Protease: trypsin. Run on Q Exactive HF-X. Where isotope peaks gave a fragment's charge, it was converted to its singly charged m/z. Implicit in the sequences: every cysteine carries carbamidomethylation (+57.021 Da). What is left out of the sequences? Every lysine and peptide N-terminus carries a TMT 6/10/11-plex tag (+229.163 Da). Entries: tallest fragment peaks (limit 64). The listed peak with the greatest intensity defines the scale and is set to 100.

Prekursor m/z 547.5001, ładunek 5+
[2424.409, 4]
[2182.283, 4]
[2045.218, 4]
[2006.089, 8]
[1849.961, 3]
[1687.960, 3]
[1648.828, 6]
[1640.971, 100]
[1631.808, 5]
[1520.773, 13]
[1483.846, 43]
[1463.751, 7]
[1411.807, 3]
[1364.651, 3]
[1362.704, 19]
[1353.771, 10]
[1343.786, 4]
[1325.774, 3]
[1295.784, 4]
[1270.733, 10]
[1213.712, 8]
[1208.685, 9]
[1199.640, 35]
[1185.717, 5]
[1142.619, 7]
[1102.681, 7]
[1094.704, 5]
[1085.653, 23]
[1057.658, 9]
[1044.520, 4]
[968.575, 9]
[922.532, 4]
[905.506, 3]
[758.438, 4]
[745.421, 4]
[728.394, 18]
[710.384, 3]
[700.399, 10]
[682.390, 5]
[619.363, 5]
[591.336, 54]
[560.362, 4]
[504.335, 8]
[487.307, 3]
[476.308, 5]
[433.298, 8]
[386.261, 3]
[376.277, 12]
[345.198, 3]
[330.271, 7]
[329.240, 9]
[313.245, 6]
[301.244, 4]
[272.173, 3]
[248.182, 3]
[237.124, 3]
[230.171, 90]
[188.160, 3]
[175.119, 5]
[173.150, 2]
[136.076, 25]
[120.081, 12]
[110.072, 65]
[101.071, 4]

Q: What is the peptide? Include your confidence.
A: VFDHKQGTYGGYFRDQK
Estimated confidence: 99%

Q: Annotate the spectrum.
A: 101.071 = immonium Q, 110.072 = immonium H, 120.081 = immonium F, 136.076 = immonium Y, 230.171 = tag ion, 301.244 = a1, 329.240 = b1, 376.277 = y1, 476.308 = b2, 487.307 = y2-NH3, 504.335 = y2, 591.336 = b3, 619.363 = y3, 700.399 = a4, 710.384 = b4-H2O, 728.394 = b4, 758.438 = y4-NH3, 905.506 = y5-NH3, 922.532 = y5, 1057.658 = a5, 1085.653 = b5, 1142.619 = y7, 1185.717 = a6, 1199.640 = y8, 1213.712 = b6, 1270.733 = b7, 1353.771 = b8-H2O, 1362.704 = y9, 1463.751 = y10, 1520.773 = y11, 1631.808 = y12-NH3, 1648.828 = y12, 2006.089 = y13

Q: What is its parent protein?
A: Eukaryotic translation initiation factor 3 subunit C-like protein (EIF3CL, B5ME19), residues 874 to 890; number of other genes with the same peptide: 1.

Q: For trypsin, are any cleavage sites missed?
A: The peptide has 2, after K5 and R14.

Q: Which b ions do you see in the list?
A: b1, b2, b3, b4, b5, b6 and b7.